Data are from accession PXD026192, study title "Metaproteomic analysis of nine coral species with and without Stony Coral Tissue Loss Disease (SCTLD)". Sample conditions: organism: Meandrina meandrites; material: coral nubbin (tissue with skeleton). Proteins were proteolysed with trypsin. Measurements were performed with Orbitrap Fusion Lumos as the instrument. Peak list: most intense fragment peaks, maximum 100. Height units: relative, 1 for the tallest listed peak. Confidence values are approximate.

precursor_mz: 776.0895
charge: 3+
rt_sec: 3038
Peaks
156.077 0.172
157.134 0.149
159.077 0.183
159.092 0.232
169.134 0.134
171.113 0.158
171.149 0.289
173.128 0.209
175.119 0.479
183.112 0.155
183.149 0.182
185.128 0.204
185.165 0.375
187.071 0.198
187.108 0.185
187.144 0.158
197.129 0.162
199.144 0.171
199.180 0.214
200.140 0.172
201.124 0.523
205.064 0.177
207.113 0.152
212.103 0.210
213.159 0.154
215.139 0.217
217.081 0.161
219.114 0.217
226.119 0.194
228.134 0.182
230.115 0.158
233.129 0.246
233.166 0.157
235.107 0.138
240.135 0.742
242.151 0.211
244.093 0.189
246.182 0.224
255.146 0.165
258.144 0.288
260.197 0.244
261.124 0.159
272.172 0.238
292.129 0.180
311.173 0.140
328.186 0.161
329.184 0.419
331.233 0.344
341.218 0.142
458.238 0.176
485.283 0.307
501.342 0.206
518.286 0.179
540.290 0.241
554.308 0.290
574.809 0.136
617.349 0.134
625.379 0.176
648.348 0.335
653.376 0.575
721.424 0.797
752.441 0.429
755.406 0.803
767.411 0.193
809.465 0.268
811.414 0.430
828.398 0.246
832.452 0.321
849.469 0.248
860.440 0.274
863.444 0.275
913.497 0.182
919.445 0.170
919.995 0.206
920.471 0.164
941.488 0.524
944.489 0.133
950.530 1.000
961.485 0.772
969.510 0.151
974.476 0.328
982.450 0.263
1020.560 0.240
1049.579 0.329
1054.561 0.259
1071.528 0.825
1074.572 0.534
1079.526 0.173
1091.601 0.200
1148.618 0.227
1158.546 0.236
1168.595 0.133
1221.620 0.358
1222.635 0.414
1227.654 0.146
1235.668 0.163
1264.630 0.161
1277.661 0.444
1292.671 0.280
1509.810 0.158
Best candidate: VVGFHVLGPNAGEVTQGYAVAIK (0.95)
Chemical formula: C107H168N28O30; Calculated mass: 2325.2481 Da; Error: -0.6 ppm; Cleavages seen: 14 of 22; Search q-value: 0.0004; Observed mass: 2325.247 Da
Fragment assignments: a2 = 171.149, b2 = 199.144, int(AVA) = 242.151, y2 = 260.197, int(GYA) = 292.129, b6-18(2+) = 311.173, int(VTQ) = 329.184, y3 = 331.233, y5 = 501.342, b5 = 540.290, b12(2+) = 574.809, y7 = 721.424, b7 = 752.441, b8 = 809.465, y8-17 = 832.452, y8 = 849.469, y9 = 950.530, b10 = 1020.560, y10 = 1049.579, b11-17 = 1074.572, b11 = 1091.601, b12 = 1148.618, y12 = 1235.668, b13 = 1277.661